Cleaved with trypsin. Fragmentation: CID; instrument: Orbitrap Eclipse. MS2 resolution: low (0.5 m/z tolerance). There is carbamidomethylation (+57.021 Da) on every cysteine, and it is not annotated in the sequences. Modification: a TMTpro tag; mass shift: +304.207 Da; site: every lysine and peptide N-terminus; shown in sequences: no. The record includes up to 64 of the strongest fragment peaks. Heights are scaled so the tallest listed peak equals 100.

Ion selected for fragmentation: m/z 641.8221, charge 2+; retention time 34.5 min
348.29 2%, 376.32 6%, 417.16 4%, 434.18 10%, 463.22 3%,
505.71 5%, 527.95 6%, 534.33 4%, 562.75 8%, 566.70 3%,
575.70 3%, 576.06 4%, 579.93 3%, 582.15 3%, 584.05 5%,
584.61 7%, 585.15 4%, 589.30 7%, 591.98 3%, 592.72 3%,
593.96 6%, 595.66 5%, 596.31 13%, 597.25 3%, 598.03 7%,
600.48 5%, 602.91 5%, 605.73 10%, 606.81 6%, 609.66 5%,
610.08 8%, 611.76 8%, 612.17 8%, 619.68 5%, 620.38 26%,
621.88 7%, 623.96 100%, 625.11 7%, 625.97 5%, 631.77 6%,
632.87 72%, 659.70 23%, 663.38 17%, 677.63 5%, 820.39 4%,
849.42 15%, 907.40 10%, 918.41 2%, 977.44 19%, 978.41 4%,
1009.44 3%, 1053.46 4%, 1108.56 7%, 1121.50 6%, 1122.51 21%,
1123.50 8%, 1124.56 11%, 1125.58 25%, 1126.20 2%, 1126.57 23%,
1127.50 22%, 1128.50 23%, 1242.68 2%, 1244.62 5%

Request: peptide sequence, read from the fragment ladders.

Charge 2+ and m/z 641.8221 put the neutral mass of the precursor at 1281.630 Da.

Beginning at water plus a proton (19.018), read the y ions from the C-terminus:
y? 434.18: +415.16 = a gap that this step does not resolve
y? 620.38: +186.20 = perhaps W, or A + D, or E + G, or S + V (order unknown)
y? 820.39: +200.01 = perhaps A + E, or L/I + S, or T + V (order unknown)
y? 907.40: +87.01 = S
Step from the last y ion to MH+: 375.24 = A with the terminal +304.21

b ions read from the N-terminal end; the starting point is a proton (1.007):
b1 376.32: +375.31 = A with the terminal +304.21
b2 463.22: +86.90 = S
b3 534.33: +71.11 = A
b4 663.38: +129.05 = E
b? 849.42: +186.04 = perhaps W, or A + D, or E + G, or S + V (order unknown)
b? 1009.44: +160.02 = C(+57.02)
b? 1108.56: +99.12 = V
The gap from the last b ion to the whole peptide (MH+, less water) is 156.07, which corresponds to R

What the steps support is ASAE<186.04>CVR; they leave the rest open.

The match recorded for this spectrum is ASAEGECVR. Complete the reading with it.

186.04 = GE (calculated 186.064)
The whole peptide comes to 1281.631 Da, against 1281.630 measured.

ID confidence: 0.99
Labelled peaks:
348.29  a_1
376.32  b_1
417.16  y_3-17
434.18  y_3
463.22  b_2
534.33  b_3
620.38  y_5
632.87  precursor-18^2+
663.38  b_4
820.39  y_7
849.42  b_6
907.40  y_8
1009.44  b_7
1108.56  b_8